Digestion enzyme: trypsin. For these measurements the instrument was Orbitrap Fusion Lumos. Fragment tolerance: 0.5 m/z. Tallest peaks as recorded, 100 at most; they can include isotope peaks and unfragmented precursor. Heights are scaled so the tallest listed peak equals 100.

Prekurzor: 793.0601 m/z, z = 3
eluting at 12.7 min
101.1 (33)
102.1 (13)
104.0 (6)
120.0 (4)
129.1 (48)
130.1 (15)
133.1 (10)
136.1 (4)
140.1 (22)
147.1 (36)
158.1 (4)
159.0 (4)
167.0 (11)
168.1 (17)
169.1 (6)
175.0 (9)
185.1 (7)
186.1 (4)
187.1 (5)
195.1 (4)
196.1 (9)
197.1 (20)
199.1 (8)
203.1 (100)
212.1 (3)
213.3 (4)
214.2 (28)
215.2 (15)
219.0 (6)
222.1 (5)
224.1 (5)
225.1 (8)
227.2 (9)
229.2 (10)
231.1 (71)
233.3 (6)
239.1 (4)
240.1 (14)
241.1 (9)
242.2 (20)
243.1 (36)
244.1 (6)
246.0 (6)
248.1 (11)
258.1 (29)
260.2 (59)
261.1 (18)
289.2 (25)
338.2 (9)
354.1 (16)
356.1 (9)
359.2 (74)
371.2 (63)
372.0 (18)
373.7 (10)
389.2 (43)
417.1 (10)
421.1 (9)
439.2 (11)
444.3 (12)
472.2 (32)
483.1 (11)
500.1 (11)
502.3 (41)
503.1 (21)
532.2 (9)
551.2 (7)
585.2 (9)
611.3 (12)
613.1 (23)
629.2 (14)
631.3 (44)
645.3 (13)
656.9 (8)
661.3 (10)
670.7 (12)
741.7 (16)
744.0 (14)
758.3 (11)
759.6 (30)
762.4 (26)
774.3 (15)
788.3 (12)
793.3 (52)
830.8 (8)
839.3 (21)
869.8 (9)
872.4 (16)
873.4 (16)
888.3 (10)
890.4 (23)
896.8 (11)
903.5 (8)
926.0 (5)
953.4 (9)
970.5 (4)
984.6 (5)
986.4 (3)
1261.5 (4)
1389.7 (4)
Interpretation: TEQLLDC(+57.02)KQELEQMEIELK
P(correct): 0.99
PTMs: carbamidomethylation on C7
Calculated mass: 2376.1553 Da
Explained intensity: 49%
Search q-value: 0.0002
Order not shown by the fragments: T1-E2, C7-K8, E10-E12
Explained peaks: 147.1 [y1]; 260.2 [y2]; 389.2 [y3]; 195.1 [y3 2+]; 502.3 [y4]; 631.3 [y5]; 762.4 [y6]; 890.4 [y7]; 1261.5 [y10]; 1389.7 [y11]; 839.3 [y13 2+]; 896.8 [y14 2+]; 953.4 [y15 2+]; 231.1 [b2]; 359.2 [b3]; 472.2 [b4]; 585.2 [b5]; 129.1 [y1-H2O]; 242.2 [y2-H2O]; 243.1 [y2-NH3]; 371.2 [y3-H2O]; 970.5 [b8-H2O]; 203.1 [a2]; 759.6 [y12 2+ or y18 3+]; 104.0 [M immonium]; 372.0 [y3-H2O iso1]